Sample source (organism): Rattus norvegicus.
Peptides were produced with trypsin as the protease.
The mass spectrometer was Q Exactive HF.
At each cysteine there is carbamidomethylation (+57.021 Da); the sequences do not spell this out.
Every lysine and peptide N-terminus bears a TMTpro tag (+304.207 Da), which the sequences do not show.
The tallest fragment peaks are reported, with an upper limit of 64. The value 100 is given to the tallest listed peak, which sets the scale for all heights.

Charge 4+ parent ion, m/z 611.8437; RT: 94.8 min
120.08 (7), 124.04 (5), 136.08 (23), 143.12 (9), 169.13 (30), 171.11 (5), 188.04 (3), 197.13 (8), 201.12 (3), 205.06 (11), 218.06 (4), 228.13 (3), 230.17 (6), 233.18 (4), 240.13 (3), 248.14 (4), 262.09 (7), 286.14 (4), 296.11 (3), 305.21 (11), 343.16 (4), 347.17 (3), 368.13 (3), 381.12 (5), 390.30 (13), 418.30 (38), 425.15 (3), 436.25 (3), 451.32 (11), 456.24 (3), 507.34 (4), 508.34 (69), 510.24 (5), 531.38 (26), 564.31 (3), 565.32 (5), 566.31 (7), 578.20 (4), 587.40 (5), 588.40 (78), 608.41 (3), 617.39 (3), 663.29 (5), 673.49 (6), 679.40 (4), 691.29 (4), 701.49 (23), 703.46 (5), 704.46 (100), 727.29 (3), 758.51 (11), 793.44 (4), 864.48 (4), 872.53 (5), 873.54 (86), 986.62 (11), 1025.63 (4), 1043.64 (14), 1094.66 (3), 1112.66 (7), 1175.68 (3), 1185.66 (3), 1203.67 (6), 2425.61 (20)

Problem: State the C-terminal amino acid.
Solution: K, that is, lysine.

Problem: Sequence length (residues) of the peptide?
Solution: 18 residues long.

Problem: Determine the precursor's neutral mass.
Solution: By the relation M = (m/z − 1.00728) × 4, M is 2443.346 Da.

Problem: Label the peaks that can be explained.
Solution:
451.32	y1 +K
508.34	y2 +G
704.46	y4 +PV
418.30	b1 +I
531.38	b2 +L
588.40	b3 +G
701.49	b4 +L
758.51	b5 +G
873.54	b6 +D
986.62	b7 +L
1043.64	b8 +G
1203.67	b9 +C
1025.63	b8-H2O
1185.66	b9-H2O
390.30	a1
673.49	a4
1175.68	a9
143.12	internal LG-CO
169.13	internal PV-CO
171.11	internal LG
197.13	internal PV
205.06	internal GM(+15.99)
218.06	internal GC
228.13	internal GLG
262.09	internal GM(+15.99)G
286.14	internal LGD
343.16	internal GLGD
368.13	internal YGM(+15.99)
381.12	internal GCY
425.15	internal YGM(+15.99)G
136.08	immonium Y
305.21	intact tag

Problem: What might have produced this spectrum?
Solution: ILGLGDLGCYGM(+15.99)GIPVGK
Reliability: high

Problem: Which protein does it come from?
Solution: Malic enzyme (Me3, A0A0G2K4C6), residues 245 to 262; the same sequence is also encoded elsewhere (other genes: 1).